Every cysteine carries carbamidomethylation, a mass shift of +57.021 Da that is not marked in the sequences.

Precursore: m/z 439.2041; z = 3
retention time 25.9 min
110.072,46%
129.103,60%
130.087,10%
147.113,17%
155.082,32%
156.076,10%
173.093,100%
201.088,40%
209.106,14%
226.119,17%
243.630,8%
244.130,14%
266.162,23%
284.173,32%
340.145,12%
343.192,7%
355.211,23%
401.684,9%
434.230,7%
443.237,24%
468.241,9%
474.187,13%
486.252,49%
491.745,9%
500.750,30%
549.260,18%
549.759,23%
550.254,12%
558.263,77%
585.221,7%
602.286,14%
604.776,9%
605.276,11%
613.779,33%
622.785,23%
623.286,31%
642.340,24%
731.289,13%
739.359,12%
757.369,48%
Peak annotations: 147.113 y1 +K | 284.173 y2 +H | 355.211 y3 +A | 486.252 y4 +M | 243.630 y4^2 | 642.340 y6 +GV | 757.369 y7 +D | 443.237 y8^2 +K | 500.750 y9^2 +D | 558.263 y10^2 +D | 622.785 y11^2 +E | 201.088 b2 +AE | 731.289 b7 | 129.103 y1-H2O | 130.087 y1-NH3 | 266.162 y2-H2O | 468.241 y4-H2O | 739.359 y7-H2O | 434.230 y8-H2O^2 | 491.745 y9-H2O^2 | 549.260 y10-H2O^2 | 613.779 y11-H2O^2 | 173.093 a2 | 209.106 AH internal | 244.130 DK internal | 340.145 MAH internal | 474.187 DDKD internal | 110.072 H immonium | 549.759 y10-H2O^2 13C | 623.286 y11^2 13C
Proposed peptide: AEDDKDGVMAHK [near certain]
PTMs: none
Molecular formula: C53H86N16O21S
Theoretical neutral mass: 1314.5874 Da
Bonds covered: 11 of 11
Order not fixed by the main ion series: none

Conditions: This one is from Homo sapiens. The fragmentation method was HCD.